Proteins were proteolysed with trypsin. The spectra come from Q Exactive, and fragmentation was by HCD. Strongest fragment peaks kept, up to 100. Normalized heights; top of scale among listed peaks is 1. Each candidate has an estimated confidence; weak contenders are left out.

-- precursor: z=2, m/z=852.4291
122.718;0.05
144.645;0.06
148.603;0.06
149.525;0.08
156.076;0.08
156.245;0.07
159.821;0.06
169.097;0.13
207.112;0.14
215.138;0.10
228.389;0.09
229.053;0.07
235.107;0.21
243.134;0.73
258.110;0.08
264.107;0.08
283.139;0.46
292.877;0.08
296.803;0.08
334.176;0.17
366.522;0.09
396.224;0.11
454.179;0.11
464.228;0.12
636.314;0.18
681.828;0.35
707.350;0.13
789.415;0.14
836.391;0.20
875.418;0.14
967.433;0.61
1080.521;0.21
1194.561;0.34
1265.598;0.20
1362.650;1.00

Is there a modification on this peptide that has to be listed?
Modifications to report: none.

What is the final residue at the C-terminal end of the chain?
Arginine, written R.

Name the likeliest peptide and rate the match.
* LEVPANLMEAATMTGR (firm, 99%)

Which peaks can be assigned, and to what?
y4	464.23
y6	636.31
y7	707.35
y8	836.39
y9	967.43
y10	1080.52
y11	1194.56
y12	1265.60
y13	1362.65
y13++	681.83
b2	243.13
a2	215.14
internal-PA	169.10
internal-PAN	283.14
internal-PANL	396.22

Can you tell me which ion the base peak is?
The ion at m/z 1362.650 is y13, corresponding to the last 13 residues (PANLMEAATMTGR), charge 1+.